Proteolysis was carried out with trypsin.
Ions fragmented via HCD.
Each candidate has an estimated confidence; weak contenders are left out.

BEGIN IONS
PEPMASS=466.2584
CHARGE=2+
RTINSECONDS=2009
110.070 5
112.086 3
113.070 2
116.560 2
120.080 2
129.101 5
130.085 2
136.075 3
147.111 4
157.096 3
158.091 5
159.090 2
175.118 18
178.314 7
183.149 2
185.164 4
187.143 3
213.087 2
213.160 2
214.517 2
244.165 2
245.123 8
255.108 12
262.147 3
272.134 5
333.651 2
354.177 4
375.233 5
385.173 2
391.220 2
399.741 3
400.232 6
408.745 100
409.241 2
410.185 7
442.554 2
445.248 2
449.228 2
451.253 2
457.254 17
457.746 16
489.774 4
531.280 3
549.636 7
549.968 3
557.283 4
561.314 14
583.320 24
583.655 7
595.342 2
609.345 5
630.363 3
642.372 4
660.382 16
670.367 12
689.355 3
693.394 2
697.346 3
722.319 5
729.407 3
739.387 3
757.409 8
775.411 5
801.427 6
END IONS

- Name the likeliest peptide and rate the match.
    DRVWLSR - 99%

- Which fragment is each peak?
  m/z 408.745: y6++
m/z 175.118: y1
m/z 457.254: parent-H2O++
m/z 660.382: y5
m/z 457.746: parent-NH3++
m/z 561.314: y4
m/z 670.367: b5
m/z 255.108: b2-NH3
m/z 245.123: y2-NH3
m/z 400.232: y6-NH3++
m/z 158.091: y1-NH3
m/z 375.233: y3
m/z 272.134: b2
m/z 354.177: b3-NH3
m/z 557.283: b4
m/z 642.372: y5-H2O
m/z 399.741: y6-H2O++
m/z 112.086: Imm-R-NH3
m/z 262.147: y2
m/z 739.387: b6-H2O
m/z 159.090: Imm-W

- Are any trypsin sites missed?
  1 skipped, after R2.

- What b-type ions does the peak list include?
  b2, b4 and b5.